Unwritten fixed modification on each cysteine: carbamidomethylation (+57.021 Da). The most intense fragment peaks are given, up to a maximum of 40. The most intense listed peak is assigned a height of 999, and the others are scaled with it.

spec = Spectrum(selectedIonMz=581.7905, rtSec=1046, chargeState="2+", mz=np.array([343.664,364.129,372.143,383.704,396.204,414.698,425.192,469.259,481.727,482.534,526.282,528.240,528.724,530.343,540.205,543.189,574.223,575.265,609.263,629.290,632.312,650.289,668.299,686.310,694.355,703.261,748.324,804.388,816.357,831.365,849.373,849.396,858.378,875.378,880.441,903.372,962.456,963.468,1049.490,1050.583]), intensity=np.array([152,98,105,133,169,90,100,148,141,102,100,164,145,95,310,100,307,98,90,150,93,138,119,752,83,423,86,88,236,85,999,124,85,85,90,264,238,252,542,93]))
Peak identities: {"y4": 528.240, "y5 +T": 629.290, "y6 +G": 686.310, "y7 +Y": 849.373, "y7 2+": 425.192, "y8 +L": 962.456, "y9 +S": 1049.490, "y6-H2O": 668.299, "y7-H2O": 831.365, "y8 isotope": 963.468}
Candidate sequences:
#1 ISLYGTHDEK: almost certain
Elemental formula: C51H79N13O18
Precursor mass error: -0.1 ppm
Matched intensity: 44%
Bonds covered: 6 of 9
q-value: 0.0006
Order taken from the database: H7-K10

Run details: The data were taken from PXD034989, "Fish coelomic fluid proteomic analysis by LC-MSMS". Digested with trypsin. Tandem mass spectra were obtained on timsTOF Pro.